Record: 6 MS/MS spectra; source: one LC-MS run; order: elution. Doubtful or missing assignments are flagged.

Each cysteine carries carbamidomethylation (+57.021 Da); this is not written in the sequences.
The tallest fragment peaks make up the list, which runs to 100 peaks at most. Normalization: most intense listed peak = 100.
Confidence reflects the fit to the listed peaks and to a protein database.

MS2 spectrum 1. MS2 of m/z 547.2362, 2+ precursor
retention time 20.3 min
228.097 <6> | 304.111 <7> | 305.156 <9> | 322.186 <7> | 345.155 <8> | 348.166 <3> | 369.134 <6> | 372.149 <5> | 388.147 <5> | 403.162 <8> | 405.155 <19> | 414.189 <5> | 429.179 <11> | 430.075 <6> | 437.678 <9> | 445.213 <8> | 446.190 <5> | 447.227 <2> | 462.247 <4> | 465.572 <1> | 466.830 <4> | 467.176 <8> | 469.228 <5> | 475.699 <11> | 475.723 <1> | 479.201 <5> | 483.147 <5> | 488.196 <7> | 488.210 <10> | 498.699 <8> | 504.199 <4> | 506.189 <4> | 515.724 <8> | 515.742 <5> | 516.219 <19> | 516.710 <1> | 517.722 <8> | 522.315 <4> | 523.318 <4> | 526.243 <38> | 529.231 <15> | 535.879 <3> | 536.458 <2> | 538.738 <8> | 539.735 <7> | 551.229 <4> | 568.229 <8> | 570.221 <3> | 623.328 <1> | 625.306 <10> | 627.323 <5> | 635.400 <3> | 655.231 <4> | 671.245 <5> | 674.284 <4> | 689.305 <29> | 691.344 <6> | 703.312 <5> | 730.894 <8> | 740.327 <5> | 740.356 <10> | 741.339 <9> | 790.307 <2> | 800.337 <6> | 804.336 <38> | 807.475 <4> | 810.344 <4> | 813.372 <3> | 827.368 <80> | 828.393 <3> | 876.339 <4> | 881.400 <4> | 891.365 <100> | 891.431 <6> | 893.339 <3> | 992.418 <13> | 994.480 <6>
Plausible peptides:
* TTSDYGM[+15.9949]FR (very strong, 99%)
Matched peaks: [(322.186, "y2"), (469.228, "y3"), (526.243, "y4"), (689.305, "y5"), (345.155, "y5^2"), (804.336, "y6"), (891.365, "y7"), (446.190, "y7^2"), (992.418, "y8"), (405.155, "b4"), (568.229, "b5"), (305.156, "y2-NH3"), (462.247, "y4-CH4SO"), (625.306, "y5-CH4SO"), (827.368, "y7-CH4SO"), (414.189, "y7-CH4SO^2"), (437.678, "y7-NH3^2"), (488.196, "y8-NH3^2"), (304.111, "TSD internal"), (467.176, "TSDY internal")]

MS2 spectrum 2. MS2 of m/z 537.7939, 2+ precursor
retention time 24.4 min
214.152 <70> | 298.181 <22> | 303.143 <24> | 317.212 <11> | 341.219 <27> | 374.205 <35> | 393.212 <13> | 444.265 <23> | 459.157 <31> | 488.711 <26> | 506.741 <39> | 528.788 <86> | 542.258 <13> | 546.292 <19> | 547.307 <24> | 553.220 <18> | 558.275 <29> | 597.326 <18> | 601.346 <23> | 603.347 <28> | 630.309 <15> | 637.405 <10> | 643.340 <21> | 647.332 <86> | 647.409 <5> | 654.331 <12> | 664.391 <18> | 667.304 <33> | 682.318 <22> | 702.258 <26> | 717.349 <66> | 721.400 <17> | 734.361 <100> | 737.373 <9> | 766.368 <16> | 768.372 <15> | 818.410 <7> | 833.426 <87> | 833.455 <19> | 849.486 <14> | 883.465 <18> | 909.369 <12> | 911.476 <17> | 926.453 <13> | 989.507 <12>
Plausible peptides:
* QIVSTNN[+0.9840]GLK (strong, 95%)
Matched peaks: [(546.292, "y5"), (647.332, "y6"), (734.361, "y7"), (833.426, "y8"), (341.219, "b3"), (643.340, "b6"), (630.309, "y6-NH3"), (717.349, "y7-NH3"), (214.152, "a2"), (528.788, "prec-H2O^2")]

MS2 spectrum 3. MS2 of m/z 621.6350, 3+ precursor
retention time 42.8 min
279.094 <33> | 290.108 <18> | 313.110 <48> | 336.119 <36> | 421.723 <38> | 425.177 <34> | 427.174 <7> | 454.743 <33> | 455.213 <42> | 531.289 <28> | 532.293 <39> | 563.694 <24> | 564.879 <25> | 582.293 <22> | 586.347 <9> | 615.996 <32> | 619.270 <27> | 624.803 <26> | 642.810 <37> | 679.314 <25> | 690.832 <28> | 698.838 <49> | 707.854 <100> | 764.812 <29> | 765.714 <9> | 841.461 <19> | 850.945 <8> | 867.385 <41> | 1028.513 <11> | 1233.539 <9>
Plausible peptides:
* GDYLDTNKNPDVN[+0.9840]LGAR (moderate, 70%)
Matched peaks: [(531.289, "y5"), (421.723, "y8^2"), (707.854, "y13^2"), (336.119, "b3"), (1233.539, "b11"), (698.838, "y13-H2O^2")]

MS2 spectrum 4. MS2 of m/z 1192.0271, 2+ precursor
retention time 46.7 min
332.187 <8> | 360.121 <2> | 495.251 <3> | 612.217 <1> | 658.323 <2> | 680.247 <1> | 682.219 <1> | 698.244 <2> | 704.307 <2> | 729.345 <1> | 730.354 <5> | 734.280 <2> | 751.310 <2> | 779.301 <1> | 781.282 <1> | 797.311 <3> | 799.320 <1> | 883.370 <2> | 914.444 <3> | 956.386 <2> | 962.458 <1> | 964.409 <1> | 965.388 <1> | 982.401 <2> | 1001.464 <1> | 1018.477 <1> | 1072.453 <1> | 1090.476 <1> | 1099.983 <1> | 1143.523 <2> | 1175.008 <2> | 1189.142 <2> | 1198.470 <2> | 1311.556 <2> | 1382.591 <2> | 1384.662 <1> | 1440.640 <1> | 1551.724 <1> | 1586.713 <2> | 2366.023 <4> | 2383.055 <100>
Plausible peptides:
* SDYNMSVGQSELASGQAYYNAK (strong, 85%)
* ADYNM[+15.9949]SVGQSELASGQAYYNAK (very weak, 5%)
Matched peaks for the first candidate: [(332.187, "y3"), (495.251, "y4"), (658.323, "y5"), (729.345, "y6"), (914.444, "y8"), (1001.464, "y9"), (698.244, "b6"), (797.311, "b7"), (982.401, "b9"), (1198.470, "b11"), (1311.556, "b12"), (1382.591, "b13"), (1384.662, "y13-NH3"), (680.247, "b6-H2O"), (779.301, "b7-H2O"), (2383.055, "prec")]

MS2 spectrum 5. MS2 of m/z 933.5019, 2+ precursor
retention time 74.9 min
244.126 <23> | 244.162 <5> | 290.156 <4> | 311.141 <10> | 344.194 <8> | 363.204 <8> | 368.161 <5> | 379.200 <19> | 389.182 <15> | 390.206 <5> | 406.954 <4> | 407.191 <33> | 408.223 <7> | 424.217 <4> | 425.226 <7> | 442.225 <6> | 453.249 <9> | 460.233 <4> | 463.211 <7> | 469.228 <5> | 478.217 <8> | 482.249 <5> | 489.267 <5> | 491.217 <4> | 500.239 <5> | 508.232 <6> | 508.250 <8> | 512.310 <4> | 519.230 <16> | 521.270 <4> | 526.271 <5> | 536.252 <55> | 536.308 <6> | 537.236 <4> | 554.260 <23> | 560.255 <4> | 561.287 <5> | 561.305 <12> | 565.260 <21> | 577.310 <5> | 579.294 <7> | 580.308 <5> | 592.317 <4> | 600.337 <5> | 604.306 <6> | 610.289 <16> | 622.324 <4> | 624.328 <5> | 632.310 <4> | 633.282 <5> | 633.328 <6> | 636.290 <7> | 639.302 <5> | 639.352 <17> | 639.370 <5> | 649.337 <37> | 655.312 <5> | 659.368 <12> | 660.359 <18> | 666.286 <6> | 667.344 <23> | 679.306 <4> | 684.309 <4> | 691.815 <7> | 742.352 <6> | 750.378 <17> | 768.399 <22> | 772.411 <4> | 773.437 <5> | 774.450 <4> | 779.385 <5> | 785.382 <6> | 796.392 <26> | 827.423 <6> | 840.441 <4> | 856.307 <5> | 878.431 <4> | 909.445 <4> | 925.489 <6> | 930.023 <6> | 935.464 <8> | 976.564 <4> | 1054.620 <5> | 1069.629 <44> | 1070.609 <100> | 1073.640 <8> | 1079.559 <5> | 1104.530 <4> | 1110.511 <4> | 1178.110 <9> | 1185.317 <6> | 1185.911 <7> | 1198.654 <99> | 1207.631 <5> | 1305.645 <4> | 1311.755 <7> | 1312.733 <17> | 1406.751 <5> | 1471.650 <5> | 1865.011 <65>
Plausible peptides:
* SVGYFIEPTVIVTTN[+0.9840]PK (moderate, 75%)
Matched peaks: [(244.162, "y2"), (460.233, "y4"), (561.287, "y5"), (660.359, "y6"), (773.437, "y7"), (1070.609, "y10"), (600.337, "y11^2"), (1312.733, "y12"), (840.441, "y15^2"), (244.126, "b3"), (407.191, "b4"), (554.260, "b5"), (667.344, "b6"), (796.392, "b7"), (1406.751, "b13"), (442.225, "y4-H2O"), (389.182, "b4-H2O"), (536.252, "b5-H2O"), (649.337, "b6-H2O"), (379.200, "a4"), (639.352, "a6"), (368.161, "GYF internal")]

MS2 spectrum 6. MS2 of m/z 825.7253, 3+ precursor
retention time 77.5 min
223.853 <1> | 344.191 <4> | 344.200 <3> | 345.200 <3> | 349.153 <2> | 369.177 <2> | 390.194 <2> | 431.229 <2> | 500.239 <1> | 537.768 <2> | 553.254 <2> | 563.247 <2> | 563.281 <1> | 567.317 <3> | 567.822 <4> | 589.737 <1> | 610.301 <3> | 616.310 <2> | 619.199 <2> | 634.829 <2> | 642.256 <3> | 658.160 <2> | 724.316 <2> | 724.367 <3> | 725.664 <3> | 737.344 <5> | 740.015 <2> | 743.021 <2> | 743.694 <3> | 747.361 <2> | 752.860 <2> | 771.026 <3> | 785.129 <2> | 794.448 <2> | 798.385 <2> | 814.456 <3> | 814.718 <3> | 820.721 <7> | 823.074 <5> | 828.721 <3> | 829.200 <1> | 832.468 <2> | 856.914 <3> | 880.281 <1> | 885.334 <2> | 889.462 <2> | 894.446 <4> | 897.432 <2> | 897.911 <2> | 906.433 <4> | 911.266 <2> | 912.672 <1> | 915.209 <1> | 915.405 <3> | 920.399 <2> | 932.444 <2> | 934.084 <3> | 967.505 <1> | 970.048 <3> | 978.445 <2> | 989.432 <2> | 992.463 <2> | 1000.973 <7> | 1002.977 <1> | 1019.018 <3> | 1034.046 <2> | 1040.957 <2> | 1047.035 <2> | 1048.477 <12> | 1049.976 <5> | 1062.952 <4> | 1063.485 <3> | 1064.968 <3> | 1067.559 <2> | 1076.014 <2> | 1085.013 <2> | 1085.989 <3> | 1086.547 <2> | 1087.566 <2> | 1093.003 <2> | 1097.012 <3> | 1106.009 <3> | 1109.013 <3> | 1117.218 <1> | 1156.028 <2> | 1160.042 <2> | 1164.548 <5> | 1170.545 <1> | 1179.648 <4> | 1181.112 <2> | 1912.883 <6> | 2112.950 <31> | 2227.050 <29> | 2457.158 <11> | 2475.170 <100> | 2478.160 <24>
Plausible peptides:
* FTLNSTTSTGEIVISYLGYENK and a calcium ion in place of two protons (+37.947 Da), position not fixed by the fragments (weak, 40%)
Matched peaks: [(390.194, "y3"), (553.254, "y4"), (1086.547, "y9"), (906.433, "y16^2"), (1912.883, "y17"), (2227.050, "y20"), (743.021, "y20^3"), (1164.548, "y21^2"), (563.281, "b5"), (752.860, "y13-H2O^2"), (897.432, "y16-H2O^2"), (897.911, "y16-NH3^2"), (1048.477, "y19-H2O^2"), (1156.028, "y21-NH3^2"), (344.200, "b3-H2O"), (747.361, "b7-H2O"), (992.463, "b10-H2O"), (2475.170, "prec")]

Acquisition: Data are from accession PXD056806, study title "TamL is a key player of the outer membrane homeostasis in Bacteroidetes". The sample under study is from Flavobacterium johnsoniae. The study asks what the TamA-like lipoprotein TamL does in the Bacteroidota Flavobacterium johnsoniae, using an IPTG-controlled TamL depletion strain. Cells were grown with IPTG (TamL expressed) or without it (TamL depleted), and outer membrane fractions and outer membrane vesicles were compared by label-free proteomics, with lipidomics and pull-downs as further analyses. The sample was digested using trypsin. The instrument used was timsTOF Pro.